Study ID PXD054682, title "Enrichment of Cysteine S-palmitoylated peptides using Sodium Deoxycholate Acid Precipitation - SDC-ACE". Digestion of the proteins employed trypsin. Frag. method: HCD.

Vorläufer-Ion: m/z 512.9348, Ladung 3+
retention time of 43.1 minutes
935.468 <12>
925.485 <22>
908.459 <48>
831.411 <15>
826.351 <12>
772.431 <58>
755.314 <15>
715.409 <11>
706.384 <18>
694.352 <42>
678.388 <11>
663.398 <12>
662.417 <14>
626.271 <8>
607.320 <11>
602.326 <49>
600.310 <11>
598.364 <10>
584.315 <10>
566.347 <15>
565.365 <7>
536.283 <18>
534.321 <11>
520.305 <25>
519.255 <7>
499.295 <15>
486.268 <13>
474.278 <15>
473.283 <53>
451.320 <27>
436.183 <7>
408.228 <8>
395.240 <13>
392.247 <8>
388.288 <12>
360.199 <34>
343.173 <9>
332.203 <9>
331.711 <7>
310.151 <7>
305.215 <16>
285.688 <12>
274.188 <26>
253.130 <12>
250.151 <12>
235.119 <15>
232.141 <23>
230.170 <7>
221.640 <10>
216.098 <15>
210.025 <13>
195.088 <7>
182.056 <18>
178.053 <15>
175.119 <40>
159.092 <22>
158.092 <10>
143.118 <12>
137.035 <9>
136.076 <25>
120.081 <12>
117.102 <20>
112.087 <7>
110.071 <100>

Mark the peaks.
| m/z | ion |
|---|---|
| 175.119 | y1 |
| 536.283 | y4 |
| 607.320 | y5 |
| 694.352 | y6 |
| 831.411 | y7 |
| 392.247 | b1 |
| 520.305 | b2 |
| 706.384 | b3 |
| 158.092 | y1-17 |
| 519.255 | y4-17 |
| 678.388 | a3 |
| 110.071 | imm H |
| 112.087 | imm R-17 |
| 136.076 | imm Y |
| 159.092 | imm W |
| 305.215 | tag ion |

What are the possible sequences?
[TMTpro]-SQWHSAPYTR
Certainty: very strong, 99%
Other candidates: none

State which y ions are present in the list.
y1, y4, y5, y6 and y7.

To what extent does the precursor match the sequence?
Using the theoretical m/z of 512.9341, one obtains an error of +1.3 ppm.

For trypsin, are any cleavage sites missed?
No missed sites.